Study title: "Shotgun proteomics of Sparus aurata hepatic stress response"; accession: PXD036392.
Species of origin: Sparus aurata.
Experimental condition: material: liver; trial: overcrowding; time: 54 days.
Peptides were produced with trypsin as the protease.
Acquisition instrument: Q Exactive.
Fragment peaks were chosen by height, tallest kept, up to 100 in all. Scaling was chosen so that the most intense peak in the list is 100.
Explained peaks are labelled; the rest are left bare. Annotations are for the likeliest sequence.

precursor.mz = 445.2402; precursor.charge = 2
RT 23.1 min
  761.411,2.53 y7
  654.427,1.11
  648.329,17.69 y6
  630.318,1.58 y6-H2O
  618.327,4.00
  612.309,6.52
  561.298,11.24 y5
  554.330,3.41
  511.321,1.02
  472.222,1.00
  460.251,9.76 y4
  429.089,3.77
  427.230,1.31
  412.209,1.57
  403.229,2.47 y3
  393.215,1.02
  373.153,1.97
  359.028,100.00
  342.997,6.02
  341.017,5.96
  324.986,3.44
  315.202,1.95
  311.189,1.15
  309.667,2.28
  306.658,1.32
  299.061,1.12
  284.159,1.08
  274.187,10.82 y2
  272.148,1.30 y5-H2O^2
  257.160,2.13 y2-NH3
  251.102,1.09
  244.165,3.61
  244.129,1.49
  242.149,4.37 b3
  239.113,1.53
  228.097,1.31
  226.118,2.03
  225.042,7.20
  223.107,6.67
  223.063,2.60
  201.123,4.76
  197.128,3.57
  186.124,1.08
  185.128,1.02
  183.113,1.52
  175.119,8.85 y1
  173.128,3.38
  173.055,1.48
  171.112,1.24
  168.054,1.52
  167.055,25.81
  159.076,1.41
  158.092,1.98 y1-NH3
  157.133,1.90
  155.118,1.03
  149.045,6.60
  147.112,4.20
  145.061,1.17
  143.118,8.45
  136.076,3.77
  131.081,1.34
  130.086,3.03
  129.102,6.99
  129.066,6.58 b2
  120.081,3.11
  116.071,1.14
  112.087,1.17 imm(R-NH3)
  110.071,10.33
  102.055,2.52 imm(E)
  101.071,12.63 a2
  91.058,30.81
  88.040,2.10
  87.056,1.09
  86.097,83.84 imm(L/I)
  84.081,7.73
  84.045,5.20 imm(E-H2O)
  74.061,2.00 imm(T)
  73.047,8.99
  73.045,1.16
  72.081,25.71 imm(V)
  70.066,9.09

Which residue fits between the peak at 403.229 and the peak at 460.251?
Observed 57.022, residue mass 57.021, matched to glycine (G).

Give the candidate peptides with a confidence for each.
GALSTGEVR (firm, 99%)

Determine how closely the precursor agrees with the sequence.
The error is -0.7 ppm relative to the theoretical m/z of 445.2405.

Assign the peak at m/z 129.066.
The annotation at m/z 129.066 is b2, which stands for the first 2 residues (GA), charge 1+.

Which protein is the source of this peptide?
Alanine--tRNA ligase (AARS, A0A671VHR4), residues 650 to 658.